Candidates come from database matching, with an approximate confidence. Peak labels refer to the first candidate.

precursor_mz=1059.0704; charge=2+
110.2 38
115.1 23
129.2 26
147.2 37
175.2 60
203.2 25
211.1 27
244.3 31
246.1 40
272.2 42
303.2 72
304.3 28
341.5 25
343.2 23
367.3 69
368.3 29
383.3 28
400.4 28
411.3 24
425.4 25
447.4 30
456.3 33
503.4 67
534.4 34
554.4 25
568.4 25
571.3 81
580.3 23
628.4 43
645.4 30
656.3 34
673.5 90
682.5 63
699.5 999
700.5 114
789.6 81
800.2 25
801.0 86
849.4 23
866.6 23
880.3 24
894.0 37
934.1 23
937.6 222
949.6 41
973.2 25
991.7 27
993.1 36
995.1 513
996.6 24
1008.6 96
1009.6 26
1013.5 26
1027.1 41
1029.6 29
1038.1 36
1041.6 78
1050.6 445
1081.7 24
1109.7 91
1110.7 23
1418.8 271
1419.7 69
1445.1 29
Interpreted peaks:
- y1+, 147.2
- y2+, 244.3
- y3+, 400.4
- y5+, 628.4
- y6+, 699.5
- y9+, 1008.6
- y14++, 801.0
- y16++, 894.0
- b2+, 203.2
- b6+, 673.5
- b9+, 996.6
- b10+, 1109.7
- b13+, 1418.8
- b17++, 937.6
- y1-H2O+, 129.2
- y3-NH3+, 383.3
- y6-NH3+, 682.5
- y9-NH3+, 991.7
- b6-NH3+, 656.3
- b8-NH3+, 866.6
- a2+, 175.2
- a3+, 303.2
- a6+, 645.4
- a10+, 1081.7
- precursor-H2O++, 1050.6
- y6+ isotope, 700.5
- y9+ isotope, 1009.6
- b10+ isotope, 1110.7
- b13+ isotope, 1419.7
First choice: MAQGERPLILPPDAPMRPK, 0.99
Formula: C93H157N27O25S2
Calculated monoisotopic mass: 2116.1285 Da
Matched intensity: 64%
Stretches of unproven order: M1-A2, G4-E5, P7-I9, P11-D13, P15-M16

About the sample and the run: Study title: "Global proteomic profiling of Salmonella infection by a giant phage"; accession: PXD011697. Experimental condition: organism: Salmonella enterica serovar Typhimurium; material: cells; medium: M9CA medium with glucose. Proteins were cut into peptides with trypsin. Source instrument: Orbitrap Fusion Lumos. MS2 resolution: low (0.5 m/z tolerance).